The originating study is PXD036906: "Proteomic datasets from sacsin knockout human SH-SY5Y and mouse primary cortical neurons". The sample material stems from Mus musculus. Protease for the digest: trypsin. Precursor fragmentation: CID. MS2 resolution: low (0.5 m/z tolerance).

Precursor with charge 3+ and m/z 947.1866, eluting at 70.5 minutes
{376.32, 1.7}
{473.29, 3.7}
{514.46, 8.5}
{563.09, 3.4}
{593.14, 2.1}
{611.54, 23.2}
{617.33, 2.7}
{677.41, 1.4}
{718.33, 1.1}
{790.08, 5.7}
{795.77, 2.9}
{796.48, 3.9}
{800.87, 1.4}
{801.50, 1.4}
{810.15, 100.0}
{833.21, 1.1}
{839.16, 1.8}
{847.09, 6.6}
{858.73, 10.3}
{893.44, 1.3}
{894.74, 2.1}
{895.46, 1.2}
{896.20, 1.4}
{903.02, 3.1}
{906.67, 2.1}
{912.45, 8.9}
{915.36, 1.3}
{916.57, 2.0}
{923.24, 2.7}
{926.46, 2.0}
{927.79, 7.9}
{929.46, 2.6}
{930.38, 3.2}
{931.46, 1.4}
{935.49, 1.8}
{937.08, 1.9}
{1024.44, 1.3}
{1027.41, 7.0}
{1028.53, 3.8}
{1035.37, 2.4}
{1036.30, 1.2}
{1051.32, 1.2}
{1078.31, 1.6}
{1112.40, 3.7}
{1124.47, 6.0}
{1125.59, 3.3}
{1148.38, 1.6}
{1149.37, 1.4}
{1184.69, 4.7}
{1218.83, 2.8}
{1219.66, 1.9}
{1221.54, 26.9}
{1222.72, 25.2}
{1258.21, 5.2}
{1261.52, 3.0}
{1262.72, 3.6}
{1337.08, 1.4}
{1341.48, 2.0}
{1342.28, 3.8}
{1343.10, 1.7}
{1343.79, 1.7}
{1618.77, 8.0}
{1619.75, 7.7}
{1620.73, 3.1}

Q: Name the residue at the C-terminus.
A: K, lysine.

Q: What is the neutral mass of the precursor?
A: M = (m/z − 1.00728) × 3 = 2838.538 Da.

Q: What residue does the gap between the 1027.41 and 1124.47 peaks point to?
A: The interval measures 97.06 and matches proline (P), residue mass 97.05.

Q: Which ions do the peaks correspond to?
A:
  473.29 y2+
  617.33 y4+
  930.38 y7+
  1027.41 y8+
  514.46 y8++
  1124.47 y9+
  1221.54 y10+
  611.54 y10++
  790.08 y11++
  903.02 y13++
  1218.83 y19++
  1035.37 b8+
  1148.38 b9+
  1261.52 b10+
  1618.77 b11+
  810.15 b11++
  858.73 b12++
  912.45 y7-H2O+
  931.46 y7+ isotope
  1028.53 y8+ isotope
  1036.30 b8+ isotope
  1125.59 y9+ isotope
  1149.37 b9+ isotope
  1222.72 y10+ isotope
  1619.75 b11+ isotope

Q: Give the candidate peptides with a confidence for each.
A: (tmt)-SSPC(cam)STGEILK(tmt)PPPPSEGSPK(tmt) (prob. 99%)